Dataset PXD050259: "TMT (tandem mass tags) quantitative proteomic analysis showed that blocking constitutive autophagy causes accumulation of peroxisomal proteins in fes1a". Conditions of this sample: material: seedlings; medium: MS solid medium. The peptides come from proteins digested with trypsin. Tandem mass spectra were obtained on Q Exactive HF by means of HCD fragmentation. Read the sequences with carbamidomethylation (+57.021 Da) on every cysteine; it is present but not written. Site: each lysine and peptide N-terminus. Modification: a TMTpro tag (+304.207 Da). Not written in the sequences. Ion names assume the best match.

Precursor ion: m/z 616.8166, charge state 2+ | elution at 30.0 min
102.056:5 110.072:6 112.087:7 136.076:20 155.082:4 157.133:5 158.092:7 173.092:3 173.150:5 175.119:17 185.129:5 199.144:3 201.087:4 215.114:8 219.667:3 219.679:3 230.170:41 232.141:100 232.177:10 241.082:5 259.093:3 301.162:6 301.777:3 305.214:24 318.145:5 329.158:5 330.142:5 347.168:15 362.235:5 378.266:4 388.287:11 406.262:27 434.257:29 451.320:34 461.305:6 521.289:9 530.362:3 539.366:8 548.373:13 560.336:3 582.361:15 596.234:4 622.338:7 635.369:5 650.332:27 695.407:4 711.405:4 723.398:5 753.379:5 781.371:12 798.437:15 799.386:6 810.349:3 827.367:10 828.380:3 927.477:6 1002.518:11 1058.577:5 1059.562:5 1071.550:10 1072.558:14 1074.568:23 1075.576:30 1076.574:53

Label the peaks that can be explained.
y1 +R (175.12) | y2 +G (232.14) | y3 +D (347.17) | y7 (827.37) | b1 +T (406.26) | b3 +PG (560.34) | b4 +Y (723.40) | y1-NH3 (158.09) | y2-NH3 (215.11) | y3-H2O (329.16) | y3-NH3 (330.14) | y7-NH3 (810.35) | a1 (378.27) | a4 (695.41) | int(PGY) (318.15) | int(PGYYD) (596.23) | Imm-R-NH3 (112.09) | Imm-Y (136.08) | intact tag (305.21)

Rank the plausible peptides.
TPGYYDGR (firm, 99%)

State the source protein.
Ribulose bisphosphate carboxylase small subunit 2B, chloroplastic (RBCS-2B, P10797), residues 113 to 120 (other genes whose proteins hold it: 4).